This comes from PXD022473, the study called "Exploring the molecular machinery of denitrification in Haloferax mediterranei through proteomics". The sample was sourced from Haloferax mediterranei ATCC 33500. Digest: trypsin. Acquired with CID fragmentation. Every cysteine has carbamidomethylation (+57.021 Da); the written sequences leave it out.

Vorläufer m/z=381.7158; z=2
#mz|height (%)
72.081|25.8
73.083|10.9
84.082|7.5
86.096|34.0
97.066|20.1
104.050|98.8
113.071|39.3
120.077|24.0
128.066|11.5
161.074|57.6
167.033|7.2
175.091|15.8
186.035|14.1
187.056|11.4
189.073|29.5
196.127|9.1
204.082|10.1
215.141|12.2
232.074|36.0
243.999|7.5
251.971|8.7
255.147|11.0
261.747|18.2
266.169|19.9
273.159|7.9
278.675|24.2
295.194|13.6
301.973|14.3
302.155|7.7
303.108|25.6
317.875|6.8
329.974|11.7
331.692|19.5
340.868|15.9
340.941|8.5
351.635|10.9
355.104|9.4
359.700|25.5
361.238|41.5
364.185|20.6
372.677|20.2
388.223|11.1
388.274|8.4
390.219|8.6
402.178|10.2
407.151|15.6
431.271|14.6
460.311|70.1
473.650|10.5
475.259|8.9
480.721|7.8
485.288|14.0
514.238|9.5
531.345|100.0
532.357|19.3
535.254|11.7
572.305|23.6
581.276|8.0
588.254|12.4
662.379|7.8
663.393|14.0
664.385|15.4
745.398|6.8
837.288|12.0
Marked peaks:
ion	m/z
y3 +TLK	361.238
y4 +V	460.311
y5 +A	531.345
y6 +M	662.379
y6++	331.692
b2 +(+43.01)-GM	232.074
b3 +A	303.108
b4 +V	402.178
a2	204.082
Imm-V	72.081
Imm-L/I	86.096
Imm-M	104.050
Call: (+43.01)-GMAVTLK
How sure: 80%
Precursor neutral mass: 761.417 Da